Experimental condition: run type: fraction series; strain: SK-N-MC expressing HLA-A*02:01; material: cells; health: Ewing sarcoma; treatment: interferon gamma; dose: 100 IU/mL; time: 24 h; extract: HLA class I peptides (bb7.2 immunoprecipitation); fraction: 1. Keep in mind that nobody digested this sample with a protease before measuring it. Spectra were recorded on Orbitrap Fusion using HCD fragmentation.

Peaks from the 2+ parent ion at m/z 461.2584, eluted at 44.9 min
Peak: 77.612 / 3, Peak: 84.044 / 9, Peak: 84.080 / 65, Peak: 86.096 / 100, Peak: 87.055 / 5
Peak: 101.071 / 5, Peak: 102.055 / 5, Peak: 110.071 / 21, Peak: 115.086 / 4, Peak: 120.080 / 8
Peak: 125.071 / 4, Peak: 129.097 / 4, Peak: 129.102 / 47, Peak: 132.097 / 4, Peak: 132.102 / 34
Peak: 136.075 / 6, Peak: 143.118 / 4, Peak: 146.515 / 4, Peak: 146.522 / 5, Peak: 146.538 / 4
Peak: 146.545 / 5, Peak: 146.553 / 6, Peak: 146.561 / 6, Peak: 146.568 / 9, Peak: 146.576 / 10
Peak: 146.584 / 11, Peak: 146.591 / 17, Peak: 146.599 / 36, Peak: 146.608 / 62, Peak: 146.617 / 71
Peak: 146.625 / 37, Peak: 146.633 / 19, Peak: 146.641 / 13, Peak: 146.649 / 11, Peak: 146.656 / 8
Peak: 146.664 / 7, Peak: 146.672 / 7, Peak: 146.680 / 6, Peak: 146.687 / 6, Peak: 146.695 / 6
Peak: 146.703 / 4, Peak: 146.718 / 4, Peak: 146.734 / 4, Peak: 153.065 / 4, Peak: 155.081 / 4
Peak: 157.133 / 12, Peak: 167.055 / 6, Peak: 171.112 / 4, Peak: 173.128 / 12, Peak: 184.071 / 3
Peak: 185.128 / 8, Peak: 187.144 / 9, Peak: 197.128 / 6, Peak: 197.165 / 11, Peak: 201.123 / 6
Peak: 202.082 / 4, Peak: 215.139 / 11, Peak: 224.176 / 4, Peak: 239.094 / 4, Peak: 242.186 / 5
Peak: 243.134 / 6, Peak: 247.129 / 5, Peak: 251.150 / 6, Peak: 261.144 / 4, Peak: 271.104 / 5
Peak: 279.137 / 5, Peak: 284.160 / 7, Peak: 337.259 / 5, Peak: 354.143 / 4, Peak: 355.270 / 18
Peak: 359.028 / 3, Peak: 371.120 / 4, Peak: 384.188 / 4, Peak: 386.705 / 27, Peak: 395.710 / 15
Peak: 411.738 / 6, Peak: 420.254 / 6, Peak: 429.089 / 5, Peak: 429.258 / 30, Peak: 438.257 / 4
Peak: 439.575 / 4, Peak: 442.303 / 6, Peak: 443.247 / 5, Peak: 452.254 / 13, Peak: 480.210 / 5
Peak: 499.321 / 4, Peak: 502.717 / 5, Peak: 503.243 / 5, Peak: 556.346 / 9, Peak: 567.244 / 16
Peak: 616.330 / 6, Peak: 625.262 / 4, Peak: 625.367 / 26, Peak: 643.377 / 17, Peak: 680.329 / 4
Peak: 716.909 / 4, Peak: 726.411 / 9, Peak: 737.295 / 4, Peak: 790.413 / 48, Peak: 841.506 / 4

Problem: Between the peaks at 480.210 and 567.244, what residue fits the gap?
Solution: The spacing comes out at 87.034. That corresponds to serine (S), residue mass 87.032.

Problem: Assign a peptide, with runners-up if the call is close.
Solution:
1. KLLSGGSM(ox)L	99%

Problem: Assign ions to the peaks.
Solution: 84.08 is K-NH3 immonium, 86.10 is L/I immonium, 132.10 is y1, 184.07 is int. SGG-H2O, 202.08 is int. SGG, 215.14 is y2-CH4SO, 224.18 is b2-H2O, 242.19 is b2, 279.14 is y2, 337.26 is b3-H2O, 355.27 is b3, 386.71 is b8-H2O 2+, 395.71 is b8 2+, 429.26 is precursor-CH4SO 2+, 442.30 is b4, 452.25 is precursor-H2O 2+, 480.21 is y5, 499.32 is b5, 503.24 is y6-CH4SO, 556.35 is b6, 567.24 is y6, 616.33 is y7-CH4SO, 625.37 is b7-H2O, 643.38 is b7, 680.33 is y7, 726.41 is b8-CH4SO, 790.41 is b8

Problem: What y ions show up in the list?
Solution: y1, y2, y5, y6 and y7.

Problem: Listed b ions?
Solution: b2, b3, b4, b5, b6, b7 and b8.